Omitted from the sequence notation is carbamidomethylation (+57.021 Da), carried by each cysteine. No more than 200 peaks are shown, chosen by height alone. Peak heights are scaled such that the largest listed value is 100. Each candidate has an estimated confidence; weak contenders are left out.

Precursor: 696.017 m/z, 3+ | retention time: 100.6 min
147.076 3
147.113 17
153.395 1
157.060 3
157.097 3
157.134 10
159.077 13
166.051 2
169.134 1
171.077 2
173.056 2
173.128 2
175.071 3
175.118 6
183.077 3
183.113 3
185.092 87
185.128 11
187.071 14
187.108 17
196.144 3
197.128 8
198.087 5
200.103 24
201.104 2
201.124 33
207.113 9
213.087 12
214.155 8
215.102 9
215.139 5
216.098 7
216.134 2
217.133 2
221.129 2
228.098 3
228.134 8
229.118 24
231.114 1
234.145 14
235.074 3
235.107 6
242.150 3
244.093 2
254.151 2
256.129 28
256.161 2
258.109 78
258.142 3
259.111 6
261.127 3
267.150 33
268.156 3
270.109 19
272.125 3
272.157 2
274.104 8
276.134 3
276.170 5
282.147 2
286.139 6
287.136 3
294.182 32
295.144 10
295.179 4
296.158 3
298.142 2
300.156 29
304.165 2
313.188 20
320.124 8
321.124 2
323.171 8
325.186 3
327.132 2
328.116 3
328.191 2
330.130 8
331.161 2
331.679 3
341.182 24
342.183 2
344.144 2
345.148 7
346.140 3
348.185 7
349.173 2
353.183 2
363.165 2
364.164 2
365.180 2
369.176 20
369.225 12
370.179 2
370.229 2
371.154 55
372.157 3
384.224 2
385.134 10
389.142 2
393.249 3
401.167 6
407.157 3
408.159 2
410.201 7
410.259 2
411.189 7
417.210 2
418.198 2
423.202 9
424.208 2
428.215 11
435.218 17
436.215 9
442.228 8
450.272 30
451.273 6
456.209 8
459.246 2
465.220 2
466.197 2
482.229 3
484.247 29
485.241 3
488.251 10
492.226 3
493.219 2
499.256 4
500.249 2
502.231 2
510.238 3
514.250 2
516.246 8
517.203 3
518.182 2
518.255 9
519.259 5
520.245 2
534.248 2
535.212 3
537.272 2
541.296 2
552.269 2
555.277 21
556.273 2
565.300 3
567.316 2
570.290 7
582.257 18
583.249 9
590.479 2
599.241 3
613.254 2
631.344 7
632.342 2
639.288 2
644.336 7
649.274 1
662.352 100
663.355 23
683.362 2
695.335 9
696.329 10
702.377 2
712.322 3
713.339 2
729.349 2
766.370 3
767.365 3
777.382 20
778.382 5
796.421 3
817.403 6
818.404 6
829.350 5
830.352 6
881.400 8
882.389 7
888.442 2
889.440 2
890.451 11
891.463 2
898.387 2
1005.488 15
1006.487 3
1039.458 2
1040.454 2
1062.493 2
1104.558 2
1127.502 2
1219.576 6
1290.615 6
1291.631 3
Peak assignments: 147.113 (y(1)) | 294.182 (y(2)) | 393.249 (y(3)) | 197.128 (y(3)^2) | 450.272 (y(4)) | 565.300 (y(5)) | 662.352 (y(6)) | 331.679 (y(6)^2) | 777.382 (y(7)) | 1005.488 (y(9)) | 1104.558 (y(10)) | 1219.576 (y(11)) | 1290.615 (y(12)) | 185.092 (b(2)) | 256.129 (b(3)) | 371.154 (b(4)) | 555.277 (b(6)) | 796.421 (b(8)) | 276.170 (y(2)-18) | 644.336 (y(6)-18) | 537.272 (b(6)-18) | 157.097 (a(2)) | 228.134 (a(3)) | 258.109 (internal AAD) | 270.109 (internal PDG) | 272.125 (internal DGV) | 286.139 (internal ADV) | 300.156 (internal ADL) | 304.165 (internal GVF) | 313.188 (internal LAQ) | 328.116 (internal DPD) | 330.130 (internal DVD) | 344.144 (internal DID) | 369.176 (internal PDGV) | 384.224 (internal AQIA) | 385.134 (internal DPDG) | 401.167 (internal ADVD) | 428.215 (internal DLAQ) | 516.246 (internal PDGVF) | 259.111 (internal AAD 13C) | 370.179 (internal PDGV 13C) | 372.157 (b(4) 13C) | 451.273 (y(4) 13C) | 663.355 (y(6) 13C) | 778.382 (y(7) 13C) | 1006.487 (y(9) 13C)
Suggested sequence: (+42.01)-AAADLAQIADVDIDPDGVFK, 99%
Formula: C92H144N22O33
Share of listed intensity explained: 48%
Cleavages seen: 15 of 19
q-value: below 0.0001
Taxon: Felis catus
Order not shown by the fragments: A1-A2, L5-A6, Q7-I8, D12-I13

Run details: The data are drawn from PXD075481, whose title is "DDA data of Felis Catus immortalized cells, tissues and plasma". Sample species: Felis catus. Sample conditions: material: brain tissue; health: healthy. Protease for the digest: trypsin. Spectra from Q Exactive HF, fragmentation method HCD.